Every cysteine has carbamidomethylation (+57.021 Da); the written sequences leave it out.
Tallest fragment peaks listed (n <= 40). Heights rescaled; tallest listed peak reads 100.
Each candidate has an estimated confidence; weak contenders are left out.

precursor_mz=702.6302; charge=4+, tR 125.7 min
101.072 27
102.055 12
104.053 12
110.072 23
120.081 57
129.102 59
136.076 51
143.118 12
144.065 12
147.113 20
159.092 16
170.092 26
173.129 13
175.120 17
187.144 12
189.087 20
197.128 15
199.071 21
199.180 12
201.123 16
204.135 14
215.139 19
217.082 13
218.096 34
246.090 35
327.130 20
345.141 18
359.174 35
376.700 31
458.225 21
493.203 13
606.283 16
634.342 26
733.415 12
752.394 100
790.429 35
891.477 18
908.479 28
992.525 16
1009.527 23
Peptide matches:
1) NMLFSGTNIAAGKAVGIVATTGVSTEIGK, probability 0.90
Mods: none
Formula: C122H207N33O40S
Monoisotopic mass: 2806.4899 Da
From protein: Sarcoplasmic/endoplasmic reticulum calcium ATPase 1 (Atp2a1, Q8R429)
Protein positions: 206-234
Order not shown by the fragments: N1-M2, F4-A19, S24-I27
Annotated peaks: y1-H2O 129.102 | imm(F) 120.081 | b3 359.174 | y8 790.429 | b2 246.090 | a2 218.096 | y6 634.342 | y1 147.113 | y9 891.477 | y10 992.525 | y2 204.135 | imm(M) 104.053 | y7 733.415 | imm(E) 102.055

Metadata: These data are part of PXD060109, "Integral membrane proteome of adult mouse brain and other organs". Organism of origin: Mus musculus. The enzyme used for digestion was trypsin.